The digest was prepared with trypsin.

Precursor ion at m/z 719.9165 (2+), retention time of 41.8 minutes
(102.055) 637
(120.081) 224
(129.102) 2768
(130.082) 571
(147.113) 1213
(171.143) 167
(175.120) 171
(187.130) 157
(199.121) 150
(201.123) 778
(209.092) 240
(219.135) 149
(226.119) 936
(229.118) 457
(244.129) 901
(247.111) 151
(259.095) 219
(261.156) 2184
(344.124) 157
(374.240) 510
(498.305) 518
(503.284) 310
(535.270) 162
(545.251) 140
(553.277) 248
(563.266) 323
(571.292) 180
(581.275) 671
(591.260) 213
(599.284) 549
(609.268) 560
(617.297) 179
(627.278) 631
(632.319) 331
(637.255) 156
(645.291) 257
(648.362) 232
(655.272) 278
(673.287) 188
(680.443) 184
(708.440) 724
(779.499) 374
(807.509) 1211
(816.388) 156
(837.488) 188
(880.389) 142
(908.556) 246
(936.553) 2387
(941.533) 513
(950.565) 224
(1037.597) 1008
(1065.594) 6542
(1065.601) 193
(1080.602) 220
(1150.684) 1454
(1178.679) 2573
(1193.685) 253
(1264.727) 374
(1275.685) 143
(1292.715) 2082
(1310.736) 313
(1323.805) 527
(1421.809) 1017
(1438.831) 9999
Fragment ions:
- 1438.83: parent+
- 1065.59: b9+
- 129.10: y1-H2O+
- 1178.68: b10+
- 936.55: b8+
- 261.16: y2+
- 1292.72: b11+
- 1150.68: a10+
- 147.11: y1+
- 807.51: b7+
- 1037.60: a9+
- 244.13: y2-NH3+
- 201.12: a2+
- 708.44: b6+
- 102.06: immonium E
- 1323.81: y11+
- 498.31: b4+
- 941.53: y8+
- 374.24: y3+
- 229.12: b2+
- 1264.73: a11+
- 632.32: y5+
- 503.28: y4+
- 1193.69: y10-NH3+
- 908.56: a8+
- 1080.60: y9-NH3+
- 259.10: internal EE
- 680.44: a6+
- 1275.69: b11-NH3+
Best match: DIIRPIVEEINK, high
PTMs: none
Error: -0.5 ppm
Intensity explained: 79%
Backbone bonds with an ion: 9 of 11
Neutral mass: 1437.818 Da
Residues whose order the peaks leave open: I3-R4, P5-I6